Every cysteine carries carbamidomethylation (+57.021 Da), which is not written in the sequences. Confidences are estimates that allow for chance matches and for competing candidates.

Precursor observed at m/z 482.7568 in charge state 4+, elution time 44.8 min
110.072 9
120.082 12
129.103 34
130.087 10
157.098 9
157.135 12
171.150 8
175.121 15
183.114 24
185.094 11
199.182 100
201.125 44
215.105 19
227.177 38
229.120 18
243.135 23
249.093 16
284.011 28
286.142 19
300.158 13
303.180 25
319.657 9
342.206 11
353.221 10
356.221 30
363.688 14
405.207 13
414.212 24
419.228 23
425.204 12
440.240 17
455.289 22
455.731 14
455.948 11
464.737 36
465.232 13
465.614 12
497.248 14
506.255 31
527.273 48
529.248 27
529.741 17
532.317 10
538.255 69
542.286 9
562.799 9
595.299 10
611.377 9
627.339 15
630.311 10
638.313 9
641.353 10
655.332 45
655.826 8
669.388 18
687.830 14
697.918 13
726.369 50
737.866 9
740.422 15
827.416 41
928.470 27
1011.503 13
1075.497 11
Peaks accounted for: 110.072 is imm(H), 175.121 is y1, 199.182 is a2, 201.125 is EV-CO internal, 215.105 is VD internal, 227.177 is b2, 229.120 is EV internal, 243.135 is IE internal, 249.093 is M[Oxidation]T internal, 286.142 is VDA internal, 300.158 is DAI internal, 303.180 is y2, 319.657 is y5-NH3(2+), 342.206 is IEV internal, 356.221 is b3, 363.688 is y6(2+), 405.207 is y7-H2O(2+), 414.212 is y7(2+), 440.240 is y3, 455.289 is b4, 455.731 is y8-H2O(2+), 464.737 is y8(2+), 506.255 is y9-CH4SO(2+), 527.273 is y4, 529.248 is y9-H2O(2+), 529.741 is y9-NH3(2+), 538.255 is y9(2+), 630.311 is y11(2+), 655.332 is y5, 669.388 is b6, 687.830 is y12(2+), 726.369 is y6, 740.422 is b7, 827.416 is y7, 928.470 is y8, 1011.503 is y9-CH4SO, 1075.497 is y9
Possible identities:
* IIEVVDAIM[Oxidation]TTAQSHQR	very high, 99%
Modified residues: oxidation on M9; Chemical formula: C81H138N24O28S; Calculated monoisotopic mass: 1926.9833 Da; Mass error: +7.7 ppm; Bond coverage: 15 of 16; Organism: Homo sapiens

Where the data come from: The specimen is from Homo sapiens. Protease: trypsin. The peptide ions were fragmented by HCD.